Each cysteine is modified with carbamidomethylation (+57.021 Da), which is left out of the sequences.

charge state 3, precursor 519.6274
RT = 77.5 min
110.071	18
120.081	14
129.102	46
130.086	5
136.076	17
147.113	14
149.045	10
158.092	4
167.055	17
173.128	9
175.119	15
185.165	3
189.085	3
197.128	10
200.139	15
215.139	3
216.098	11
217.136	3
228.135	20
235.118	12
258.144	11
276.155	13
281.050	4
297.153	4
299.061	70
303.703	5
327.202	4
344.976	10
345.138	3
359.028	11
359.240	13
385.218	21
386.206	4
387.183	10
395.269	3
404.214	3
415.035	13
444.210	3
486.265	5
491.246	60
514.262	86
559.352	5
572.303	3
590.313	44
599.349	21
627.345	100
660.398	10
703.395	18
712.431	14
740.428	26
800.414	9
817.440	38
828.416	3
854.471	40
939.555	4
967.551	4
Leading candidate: RLDEIINLVSQEK [near certain]
Monoisotopic mass: 1555.8570 Da; Precursor mass error: +2.2 ppm; Cleavages seen: 10 of 12; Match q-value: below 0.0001; Organism: Streptococcus mutans; Measured neutral mass: 1555.860 Da; Order not shown by the fragments: R1-D3
Marked peaks: 627.345 (b5) | 514.262 (b4) | 491.246 (y4) | 129.102 (y1-H2O) | 590.313 (y5) | 854.471 (b7) | 817.440 (y7) | 740.428 (b6) | 385.218 (b3) | 599.349 (a5) | 228.135 (internal IN) | 703.395 (y6) | 200.139 (internal IN-CO) | 147.113 (y1) | 712.431 (a6) | 276.155 (y2) | 258.144 (y2-H2O) | 216.098 (internal SQ) | 387.183 (y3-NH3) | 800.414 (y7-NH3) | 486.265 (a4) | 130.086 (y1-NH3) | 386.206 (y3-H2O) | 967.551 (b8) | 327.202 (internal NLV) | 939.555 (a8) | 572.303 (y5-H2O) | 404.214 (y3) | 345.138 (internal SQE) | 444.210 (internal VSQE)

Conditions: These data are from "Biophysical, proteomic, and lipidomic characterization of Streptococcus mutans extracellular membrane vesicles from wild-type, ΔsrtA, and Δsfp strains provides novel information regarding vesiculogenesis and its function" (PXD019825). The analysed material came from Streptococcus mutans serotype C. The peptides come from proteins digested with trypsin. Tandem mass spectra were obtained on Q Exactive HF.